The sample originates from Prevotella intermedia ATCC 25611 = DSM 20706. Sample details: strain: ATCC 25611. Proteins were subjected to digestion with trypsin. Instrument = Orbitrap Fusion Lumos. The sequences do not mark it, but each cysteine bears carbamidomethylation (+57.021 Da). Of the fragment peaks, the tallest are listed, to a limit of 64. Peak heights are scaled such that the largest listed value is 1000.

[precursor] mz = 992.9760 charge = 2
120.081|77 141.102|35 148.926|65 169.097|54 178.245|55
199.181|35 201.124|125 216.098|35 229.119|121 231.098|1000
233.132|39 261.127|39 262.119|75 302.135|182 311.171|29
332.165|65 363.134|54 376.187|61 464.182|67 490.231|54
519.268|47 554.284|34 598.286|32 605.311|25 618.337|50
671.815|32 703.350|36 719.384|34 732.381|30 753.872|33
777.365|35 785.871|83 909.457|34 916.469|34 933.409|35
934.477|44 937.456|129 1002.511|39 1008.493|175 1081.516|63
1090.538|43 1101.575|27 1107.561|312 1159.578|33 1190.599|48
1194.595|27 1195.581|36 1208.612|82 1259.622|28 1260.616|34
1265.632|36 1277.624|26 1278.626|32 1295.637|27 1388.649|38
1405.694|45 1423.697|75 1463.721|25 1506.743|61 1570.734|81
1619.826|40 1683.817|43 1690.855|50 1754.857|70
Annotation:
231.098: y2
1107.561: b10
302.135: y3
1008.493: b9
937.456: b8
201.124: a2
229.119: b2
785.871: b14++
1208.612: b11
1570.734: b14
120.081: imm. F
1423.697: b13
262.119: int. FN
1754.857: b16
464.182: int. TSQM[+15.9949]
332.165: int. M[+15.9949]IA
1506.743: b14-CH4SO
376.187: b3
169.097: int. AP
363.134: int. SQM[+15.9949]
490.231: b4
1690.855: b16-CH4SO
618.337: int. PVNHAV
1190.599: b11-H2O
519.268: int. PVNHA
1405.694: b13-H2O
1683.817: b15
1090.538: b10-NH3
1619.826: b15-CH4SO
233.132: int. M[+15.9949]I-CO
261.127: int. M[+15.9949]I
703.350: b13-H2O++
777.365: b14-NH3++
141.102: int. AP-CO
216.098: int. SQ
554.284: b10++
909.457: a8
1278.626: b12-H2O iso1
311.171: int. NPV
1295.637: b12
1277.624: b12-H2O
Suggested sequence: DIFNPVNHAVTSQM[+15.9949]IAPD
How sure: 99%
Share of listed intensity explained: 82% | Cleavages seen: 12 of 17 | Measured neutral mass: 1983.937 Da | Residues whose order the peaks leave open: D1-I2, P5-H8, P17-D18